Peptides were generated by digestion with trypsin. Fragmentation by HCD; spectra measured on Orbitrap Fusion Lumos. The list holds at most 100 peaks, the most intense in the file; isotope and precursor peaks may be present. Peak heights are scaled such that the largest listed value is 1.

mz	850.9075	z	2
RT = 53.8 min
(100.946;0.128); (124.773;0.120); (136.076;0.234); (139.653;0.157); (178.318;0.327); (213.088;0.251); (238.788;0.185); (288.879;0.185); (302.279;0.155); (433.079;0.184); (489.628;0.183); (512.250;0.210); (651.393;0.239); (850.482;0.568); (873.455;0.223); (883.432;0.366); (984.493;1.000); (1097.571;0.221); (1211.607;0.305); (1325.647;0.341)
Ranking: {"DPYNNITNSGISYSR": "almost certain, 99%"}
PTMs: none; Molecular formula: C72H109N21O27; Calculated mass: 1699.7802 Da; Precursor error: +11.9 ppm; Intensity explained: 52%; Bonds covered: 7 of 14; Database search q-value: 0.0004; Observed mass: 1699.800 Da; Order taken from the database: D1-P2, N8-I11, S12-R15
Fragment annotation: 512.250 y4, 883.432 y8, 984.493 y9, 1097.571 y10, 1211.607 y11, 1325.647 y12, 213.088 b2, 136.076 imm Y